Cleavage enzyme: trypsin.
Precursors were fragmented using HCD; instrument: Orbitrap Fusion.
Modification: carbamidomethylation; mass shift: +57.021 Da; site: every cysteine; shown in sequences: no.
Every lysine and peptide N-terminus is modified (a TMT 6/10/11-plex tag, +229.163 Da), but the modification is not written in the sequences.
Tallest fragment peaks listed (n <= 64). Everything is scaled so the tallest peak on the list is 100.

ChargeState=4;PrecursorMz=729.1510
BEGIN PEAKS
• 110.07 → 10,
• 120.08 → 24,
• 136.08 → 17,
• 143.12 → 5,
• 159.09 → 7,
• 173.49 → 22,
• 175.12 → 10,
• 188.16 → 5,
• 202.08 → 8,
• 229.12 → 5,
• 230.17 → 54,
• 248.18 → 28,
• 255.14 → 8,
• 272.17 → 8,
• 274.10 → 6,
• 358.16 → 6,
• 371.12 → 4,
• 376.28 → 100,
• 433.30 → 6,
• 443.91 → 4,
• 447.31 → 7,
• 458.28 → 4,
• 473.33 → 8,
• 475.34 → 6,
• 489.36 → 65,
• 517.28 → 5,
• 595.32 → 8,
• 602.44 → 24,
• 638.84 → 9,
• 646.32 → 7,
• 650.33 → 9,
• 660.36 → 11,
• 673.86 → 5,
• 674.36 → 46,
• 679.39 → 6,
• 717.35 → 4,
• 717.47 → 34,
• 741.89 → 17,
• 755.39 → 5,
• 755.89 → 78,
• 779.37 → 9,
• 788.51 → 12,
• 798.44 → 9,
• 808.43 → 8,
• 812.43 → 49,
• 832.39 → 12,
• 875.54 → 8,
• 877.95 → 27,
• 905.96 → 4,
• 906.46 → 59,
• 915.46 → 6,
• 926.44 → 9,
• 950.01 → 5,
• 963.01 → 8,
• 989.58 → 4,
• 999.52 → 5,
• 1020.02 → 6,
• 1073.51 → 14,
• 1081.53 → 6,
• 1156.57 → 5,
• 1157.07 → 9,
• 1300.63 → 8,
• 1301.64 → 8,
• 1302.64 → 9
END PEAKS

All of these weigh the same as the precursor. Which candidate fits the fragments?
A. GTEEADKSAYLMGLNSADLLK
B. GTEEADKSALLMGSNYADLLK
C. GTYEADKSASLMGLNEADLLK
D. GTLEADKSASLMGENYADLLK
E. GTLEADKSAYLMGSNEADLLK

GTEEADKSAYLMGLNSADLLK (A). Number of matched b and y ions: 21 for A, 13 for B, 6 for C, 6 for D and 6 for E.

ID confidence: very strong
Annotation: 376.28: y1, 489.36: y2, 602.44: y3, 717.47: y4, 788.51: y5, 875.54: y6, 989.58: y7, 517.28: b3, 646.32: b4, 717.35: b5, 832.39: b6, 595.32: b7++, 638.84: b8++, 674.36: b9++, 755.89: b10++, 812.43: b11++, 877.95: b12++, 906.46: b13++, 963.01: b14++, 1020.02: b15++, 1156.57: b18++, 202.08: int(NS), 229.12: int(DL), 274.10: int(SAD), 136.08: immonium Y, 230.17: whole tag, 1157.07: b18++ iso1